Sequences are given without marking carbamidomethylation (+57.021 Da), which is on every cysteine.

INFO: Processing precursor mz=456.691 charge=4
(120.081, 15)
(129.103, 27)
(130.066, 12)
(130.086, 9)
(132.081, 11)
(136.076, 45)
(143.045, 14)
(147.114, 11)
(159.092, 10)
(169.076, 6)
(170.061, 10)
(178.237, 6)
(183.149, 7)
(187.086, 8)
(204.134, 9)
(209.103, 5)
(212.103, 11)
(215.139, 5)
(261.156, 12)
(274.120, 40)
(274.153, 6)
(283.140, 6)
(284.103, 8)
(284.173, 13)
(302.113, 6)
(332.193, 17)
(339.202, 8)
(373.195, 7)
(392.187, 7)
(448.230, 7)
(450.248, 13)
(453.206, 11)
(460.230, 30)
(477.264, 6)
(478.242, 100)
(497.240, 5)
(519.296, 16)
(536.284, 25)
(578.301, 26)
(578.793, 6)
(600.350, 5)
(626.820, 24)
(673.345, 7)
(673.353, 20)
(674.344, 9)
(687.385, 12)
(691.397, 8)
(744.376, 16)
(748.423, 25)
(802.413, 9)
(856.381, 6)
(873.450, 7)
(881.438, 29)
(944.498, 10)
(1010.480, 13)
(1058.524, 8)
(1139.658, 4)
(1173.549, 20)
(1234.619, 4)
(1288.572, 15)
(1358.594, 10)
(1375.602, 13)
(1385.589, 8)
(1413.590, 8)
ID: DWM[+15.9949]SDYEHAHGFAGGK
Confidence: 99%
Other possibilities: -
Mods: oxidation on M3 | Formula: C80H106N22O26S | Calculated mass: 1822.7369 Da | Matched intensity: 39% | Protein: Atlastin-like isoform X1 (LOC113501762, A0A7E5WDP5) | Location: 202-217 | Order taken from the database: D1-W2, G11-F12
Peak annotations:
immonium Y 136.076
a2 274.120
y9 881.438
y1-H2O 129.103
y6 536.284
y11 1173.549
y4 332.193
y8 744.376
immonium F 120.081
y12 1288.572
y10 1010.480
y13 1375.602
y3 261.156
y1 147.114
immonium W 159.092
y1-NH3 130.086
y2 204.134
b2-H2O 284.103
y7 673.345
b2 302.113

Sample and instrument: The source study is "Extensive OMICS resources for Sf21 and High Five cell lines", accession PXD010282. Organisms in this study: Spodoptera frugiperda and Trichoplusia ni. Conditions of this sample: strain: High Five; material: cells; extract: tryptic peptides, high pH reversed-phase prefractionated; method: MaxQuant Andromeda peak list, HCD FTMS. Digestion protease: trypsin. These are deconvoluted peaks, so an ion of higher charge, the precursor included, can appear at its 1+ m/z.